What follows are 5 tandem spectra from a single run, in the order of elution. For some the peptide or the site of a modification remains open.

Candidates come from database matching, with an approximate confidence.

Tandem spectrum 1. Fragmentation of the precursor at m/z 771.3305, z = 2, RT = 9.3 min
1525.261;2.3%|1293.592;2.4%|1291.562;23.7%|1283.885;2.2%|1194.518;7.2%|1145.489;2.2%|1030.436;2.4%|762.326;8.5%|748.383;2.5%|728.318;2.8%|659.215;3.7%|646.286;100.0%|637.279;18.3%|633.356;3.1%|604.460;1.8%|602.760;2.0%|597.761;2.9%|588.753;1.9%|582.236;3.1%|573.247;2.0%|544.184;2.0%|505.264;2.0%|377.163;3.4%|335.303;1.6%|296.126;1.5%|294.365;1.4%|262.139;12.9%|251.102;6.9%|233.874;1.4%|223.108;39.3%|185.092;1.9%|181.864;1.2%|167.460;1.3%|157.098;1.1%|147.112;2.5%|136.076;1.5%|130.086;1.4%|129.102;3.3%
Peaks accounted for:
| m/z | ion |
|---|---|
| 147.112 | y1 +K |
| 262.139 | y2 +D |
| 377.163 | y3 +D |
| 505.264 | y4 +K |
| 633.356 | y5 +K |
| 748.383 | y6 +D |
| 1194.518 | y10 |
| 597.761 | y10^2 |
| 1291.562 | y11 +P |
| 646.286 | y11^2 |
| 251.102 | b2 +SY |
| 129.102 | y1-H2O |
| 130.086 | y1-NH3 |
| 588.753 | y10-H2O^2 |
| 637.279 | y11-H2O^2 |
| 223.108 | a2 |
| 762.326 | parent-H2O^2 |
| 157.098 | PS-CO internal |
| 185.092 | PS internal |
| 544.184 | PSEDD internal |
| 659.215 | PSEDDD internal |
| 136.076 | imm Y |
Candidate peptides:
  SYPSEDDDKKDDK 90%

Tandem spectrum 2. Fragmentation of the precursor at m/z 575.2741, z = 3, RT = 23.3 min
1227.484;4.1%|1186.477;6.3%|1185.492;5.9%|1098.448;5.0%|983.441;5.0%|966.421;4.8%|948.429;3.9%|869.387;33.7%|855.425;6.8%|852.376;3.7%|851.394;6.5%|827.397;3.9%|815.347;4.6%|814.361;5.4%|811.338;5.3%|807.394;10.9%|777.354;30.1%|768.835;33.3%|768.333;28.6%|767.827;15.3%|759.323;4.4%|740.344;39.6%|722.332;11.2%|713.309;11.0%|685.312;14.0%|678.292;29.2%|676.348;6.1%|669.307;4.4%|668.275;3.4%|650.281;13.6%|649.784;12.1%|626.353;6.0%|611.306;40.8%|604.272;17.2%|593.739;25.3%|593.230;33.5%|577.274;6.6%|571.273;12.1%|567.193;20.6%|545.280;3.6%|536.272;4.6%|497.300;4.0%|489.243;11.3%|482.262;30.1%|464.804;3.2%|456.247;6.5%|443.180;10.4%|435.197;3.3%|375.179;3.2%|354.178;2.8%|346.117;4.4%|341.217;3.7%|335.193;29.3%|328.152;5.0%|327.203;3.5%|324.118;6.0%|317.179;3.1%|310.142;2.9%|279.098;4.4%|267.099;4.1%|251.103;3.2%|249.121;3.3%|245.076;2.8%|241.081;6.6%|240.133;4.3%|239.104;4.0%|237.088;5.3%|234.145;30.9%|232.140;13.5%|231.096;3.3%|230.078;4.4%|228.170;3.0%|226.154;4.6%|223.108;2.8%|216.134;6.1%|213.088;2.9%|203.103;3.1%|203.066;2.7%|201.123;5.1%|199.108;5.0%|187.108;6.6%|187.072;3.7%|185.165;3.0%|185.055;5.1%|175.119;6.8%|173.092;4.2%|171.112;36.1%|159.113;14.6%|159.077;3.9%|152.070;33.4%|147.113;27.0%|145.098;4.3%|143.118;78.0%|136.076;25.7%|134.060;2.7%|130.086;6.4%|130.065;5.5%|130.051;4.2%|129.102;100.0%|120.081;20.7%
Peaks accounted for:
| m/z | ion |
|---|---|
| 147.113 | y1 +K |
| 234.145 | y2 +S |
| 335.193 | y3 +T |
| 482.262 | y4 +F |
| 611.306 | y5 +E |
| 740.344 | y6 +E |
| 869.387 | y7 +E |
| 435.197 | y7^2 |
| 983.441 | y8 +N |
| 1098.448 | y9 +N(deam) |
| 1227.484 | y10 +E |
| 713.309 | y12^2 +PT |
| 777.354 | y13^2 +K |
| 171.112 | b2 +AV |
| 497.300 | b5 +KPT |
| 626.353 | b6 +E |
| 855.425 | b8 +N(deam)N |
| 129.102 | y1-H2O |
| 130.086 | y1-NH3 |
| 216.134 | y2-H2O |
| 317.179 | y3-H2O |
| 722.332 | y6-H2O |
| 851.394 | y7-H2O |
| 852.376 | y7-NH3 |
| 966.421 | y8-NH3 |
| 768.333 | y13-H2O^2 |
| 768.835 | y13-NH3^2 |
| 143.118 | a2 |
| 199.108 | PT internal |
| 203.103 | TE-CO internal |
| 213.088 | TE-H2O internal |
| 226.154 | KP internal |
| 228.170 | VK internal |
| 230.078 | N(deam)N internal |
| 231.096 | TE internal |
| 245.076 | EN(deam) internal |
| 249.121 | FT internal |
| 310.142 | PTE-H2O internal |
| 327.203 | KPT internal |
| 328.152 | PTE internal |
| 443.180 | PTEN(deam) internal |
| 456.247 | KPTE internal |
| 120.081 | imm F |
Candidate peptides:
  AVKPTEN(deam)NEEEFTSK 80%
  AVKPTENN(deam)EEEFTSK 20%

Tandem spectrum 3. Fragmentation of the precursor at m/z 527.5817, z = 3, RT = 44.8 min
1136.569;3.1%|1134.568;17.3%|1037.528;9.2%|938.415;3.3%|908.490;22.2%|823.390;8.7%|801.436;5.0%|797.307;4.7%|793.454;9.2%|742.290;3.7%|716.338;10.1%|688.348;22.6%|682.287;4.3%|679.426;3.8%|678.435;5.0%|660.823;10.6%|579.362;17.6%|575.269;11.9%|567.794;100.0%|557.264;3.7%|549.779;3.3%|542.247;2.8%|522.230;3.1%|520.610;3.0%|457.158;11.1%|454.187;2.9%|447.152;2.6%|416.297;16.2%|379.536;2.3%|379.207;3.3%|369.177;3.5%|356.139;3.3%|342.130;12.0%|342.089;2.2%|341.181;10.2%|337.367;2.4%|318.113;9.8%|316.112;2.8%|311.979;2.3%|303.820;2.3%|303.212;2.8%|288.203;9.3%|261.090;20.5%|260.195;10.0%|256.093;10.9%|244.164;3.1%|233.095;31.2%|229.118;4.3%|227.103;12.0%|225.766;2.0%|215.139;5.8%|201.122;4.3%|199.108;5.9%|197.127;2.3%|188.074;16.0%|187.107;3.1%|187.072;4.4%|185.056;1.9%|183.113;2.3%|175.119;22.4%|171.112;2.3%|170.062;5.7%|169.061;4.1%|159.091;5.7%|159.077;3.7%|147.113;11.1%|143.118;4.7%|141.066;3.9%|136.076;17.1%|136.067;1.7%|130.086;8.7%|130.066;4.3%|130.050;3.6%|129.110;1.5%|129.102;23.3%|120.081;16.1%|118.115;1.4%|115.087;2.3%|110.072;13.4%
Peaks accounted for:
| m/z | ion |
|---|---|
| 175.119 | y1 +R |
| 303.212 | y2 +K |
| 416.297 | y3 +L |
| 579.362 | y4 +Y |
| 678.435 | y5 +V |
| 793.454 | y6 +D |
| 908.490 | y7 +D |
| 1037.528 | y8 +E |
| 1134.568 | y9 +P |
| 567.794 | y9^2 |
| 660.823 | y11^2 +GE |
| 261.090 | b2 +ME |
| 318.113 | b3 +G |
| 447.152 | b4 +E |
| 716.338 | y12-H2O^2 |
| 233.095 | a2 |
| 159.077 | EG-CO internal |
| 169.061 | EG-H2O internal |
| 187.072 | EG internal |
| 199.108 | EP-CO internal |
| 227.103 | EP internal |
| 316.112 | EGE internal |
| 342.130 | PED internal |
| 457.158 | PEDD internal |
| 136.076 | imm Y |
Candidate peptides:
  MEGEPEDDVYLKR 99%

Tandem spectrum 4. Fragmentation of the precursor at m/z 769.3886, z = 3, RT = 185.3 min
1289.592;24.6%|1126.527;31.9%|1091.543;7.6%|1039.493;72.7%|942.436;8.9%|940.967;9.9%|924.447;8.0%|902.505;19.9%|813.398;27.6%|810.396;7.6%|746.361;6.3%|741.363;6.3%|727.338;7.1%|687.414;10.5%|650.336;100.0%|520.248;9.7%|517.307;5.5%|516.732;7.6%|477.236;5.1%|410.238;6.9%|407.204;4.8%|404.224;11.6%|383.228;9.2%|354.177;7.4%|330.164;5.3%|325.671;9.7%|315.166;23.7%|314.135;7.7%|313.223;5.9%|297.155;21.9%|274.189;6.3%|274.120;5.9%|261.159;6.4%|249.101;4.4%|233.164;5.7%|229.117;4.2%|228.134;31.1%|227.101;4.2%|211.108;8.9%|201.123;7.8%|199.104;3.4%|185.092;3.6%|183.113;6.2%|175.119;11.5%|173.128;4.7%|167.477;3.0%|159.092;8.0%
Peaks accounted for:
| m/z | ion |
|---|---|
| 175.119 | y1 +R |
| 650.336 | y6 |
| 325.671 | y6^2 |
| 813.398 | y7 +Y |
| 407.204 | y7^2 |
| 942.436 | y8 +E |
| 1039.493 | y9 +P |
| 520.248 | y9^2 |
| 1126.527 | y10 +S |
| 1289.592 | y11 +Y |
| 228.134 | b2 +IN |
| 315.166 | b3 +S |
| 211.108 | b2-NH3 |
| 297.155 | b3-H2O |
| 410.238 | b4-H2O |
| 173.128 | SL-CO internal |
| 183.113 | SL-H2O internal |
| 185.092 | SP internal |
| 201.123 | SL internal |
| 227.101 | PE internal |
| 229.117 | DL internal |
| 233.164 | LF-CO internal |
| 261.159 | LF internal |
| 314.135 | SPE internal |
| 330.164 | LTD internal |
| 477.236 | FLTD internal |
Candidate peptides:
  INSLFLTDLYSPEYPGPSHR 90%

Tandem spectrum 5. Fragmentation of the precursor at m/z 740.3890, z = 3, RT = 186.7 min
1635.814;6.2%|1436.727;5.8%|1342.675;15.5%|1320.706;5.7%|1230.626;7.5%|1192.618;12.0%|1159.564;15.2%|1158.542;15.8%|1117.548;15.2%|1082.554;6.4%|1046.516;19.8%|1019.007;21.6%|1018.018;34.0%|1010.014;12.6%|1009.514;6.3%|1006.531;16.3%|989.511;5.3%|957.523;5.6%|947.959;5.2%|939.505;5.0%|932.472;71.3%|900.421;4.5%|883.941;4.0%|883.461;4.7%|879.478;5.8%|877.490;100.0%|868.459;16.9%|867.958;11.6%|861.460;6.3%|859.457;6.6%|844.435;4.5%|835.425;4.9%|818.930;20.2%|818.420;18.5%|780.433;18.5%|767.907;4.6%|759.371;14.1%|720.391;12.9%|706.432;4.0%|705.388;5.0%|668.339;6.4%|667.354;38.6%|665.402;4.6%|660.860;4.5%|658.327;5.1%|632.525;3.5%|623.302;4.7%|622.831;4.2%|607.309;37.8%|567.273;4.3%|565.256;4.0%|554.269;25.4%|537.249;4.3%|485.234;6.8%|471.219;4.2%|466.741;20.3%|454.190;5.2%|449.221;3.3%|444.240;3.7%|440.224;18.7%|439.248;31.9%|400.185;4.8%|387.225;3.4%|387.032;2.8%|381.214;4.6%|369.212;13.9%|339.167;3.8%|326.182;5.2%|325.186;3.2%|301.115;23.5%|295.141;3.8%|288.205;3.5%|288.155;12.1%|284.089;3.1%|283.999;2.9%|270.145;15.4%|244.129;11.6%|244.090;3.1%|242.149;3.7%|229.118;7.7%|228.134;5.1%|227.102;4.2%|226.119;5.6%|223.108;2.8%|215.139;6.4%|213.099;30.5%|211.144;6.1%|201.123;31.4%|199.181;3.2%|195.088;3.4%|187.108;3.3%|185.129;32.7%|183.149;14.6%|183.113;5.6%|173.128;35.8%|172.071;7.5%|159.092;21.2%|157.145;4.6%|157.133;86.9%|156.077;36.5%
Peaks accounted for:
| m/z | ion |
|---|---|
| 156.077 | y1 +H |
| 213.099 | y2 +G |
| 326.182 | y3 +L |
| 440.224 | y4 +N |
| 554.269 | y5 +N |
| 667.354 | y6 +L |
| 780.433 | y7 +L |
| 877.490 | y8 +P |
| 439.248 | y8^2 |
| 1006.531 | y9 +E |
| 1192.618 | y10 +W |
| 1320.706 | y11 +K |
| 660.860 | y11^2 |
| 767.907 | y13^2 +VD |
| 818.420 | y14^2 +T |
| 867.958 | y15^2 +V |
| 932.472 | y16^2 +E |
| 989.511 | y17^2 +N |
| 1018.018 | y18^2 +G |
| 185.129 | b2 +AI |
| 242.149 | b3 +G |
| 485.234 | b5 +NE |
| 607.309 | b11^2 |
| 1342.675 | b12 +E |
| 195.088 | y2-H2O |
| 537.249 | y5-NH3 |
| 859.457 | y15-NH3^2 |
| 339.167 | b4-NH3 |
| 567.273 | b6-NH3 |
| 1009.514 | b10-H2O |
| 157.133 | a2 |
| 172.071 | GN internal |
| 173.128 | VT-CO internal |
| 183.113 | VT-H2O internal |
| 183.149 | PL-CO internal |
| 201.123 | VT internal |
| 211.144 | PL internal |
| 227.102 | EP internal |
| 228.134 | LN internal |
| 229.118 | EV internal |
| 244.129 | DK internal |
| 301.115 | GNE internal |
| 400.185 | GNEV internal |
| 665.402 | PLLNNL internal |
| 159.092 | imm W |
| 868.459 | y15^2 M+1 |
Candidate peptides:
  AIGNEVTVDKWEPLLNNLGH 99%

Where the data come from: Derived from Homo sapiens. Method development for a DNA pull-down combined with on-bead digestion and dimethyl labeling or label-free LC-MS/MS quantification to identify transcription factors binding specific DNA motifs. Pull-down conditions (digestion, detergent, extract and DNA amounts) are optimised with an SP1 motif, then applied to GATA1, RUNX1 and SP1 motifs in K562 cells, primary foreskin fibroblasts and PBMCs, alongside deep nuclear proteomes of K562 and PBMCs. Recorded for this sample: material: peripheral blood mononuclear cell nuclear extract; treatment: none (nuclear proteome); extract: nuclear extract, FASP digest; method: label-free, SAX fractionation; fraction: SAX pH 4. The data were collected using HCD fragmentation.